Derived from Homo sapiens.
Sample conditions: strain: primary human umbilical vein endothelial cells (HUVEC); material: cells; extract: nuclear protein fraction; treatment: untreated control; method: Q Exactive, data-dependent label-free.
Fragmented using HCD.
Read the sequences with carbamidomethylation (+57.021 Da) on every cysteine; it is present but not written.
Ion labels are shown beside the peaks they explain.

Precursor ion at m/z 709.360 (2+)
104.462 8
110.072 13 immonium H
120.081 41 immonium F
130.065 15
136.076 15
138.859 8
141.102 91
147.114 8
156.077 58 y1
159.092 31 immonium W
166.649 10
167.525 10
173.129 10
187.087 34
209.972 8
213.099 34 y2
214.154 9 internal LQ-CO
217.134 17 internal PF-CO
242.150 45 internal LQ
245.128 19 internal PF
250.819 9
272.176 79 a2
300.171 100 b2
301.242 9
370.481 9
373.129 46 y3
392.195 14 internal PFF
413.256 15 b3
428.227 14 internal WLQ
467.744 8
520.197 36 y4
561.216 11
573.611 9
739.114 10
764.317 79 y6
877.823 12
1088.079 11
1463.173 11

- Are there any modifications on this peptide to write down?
  No, none to report.

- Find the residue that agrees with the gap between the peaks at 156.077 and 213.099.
  The difference is 57.022, which corresponds to glycine (G), residue mass 57.021.

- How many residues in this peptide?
  A total of 11 residues.

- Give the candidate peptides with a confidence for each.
  LWLQIPFFCGH (near certain, 99%)

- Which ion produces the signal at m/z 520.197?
  m/z 520.197: y4, the last 4 residues (FCGH), charge 1+.

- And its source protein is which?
  Heparan sulfate 2-O-sulfotransferase 1 (HS2ST1, Q7LGA3), residues 214 to 224.

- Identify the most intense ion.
  The ion at m/z 300.171 is b2, corresponding to the first 2 residues (LW), charge 1+.

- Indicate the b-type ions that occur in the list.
  b2 and b3.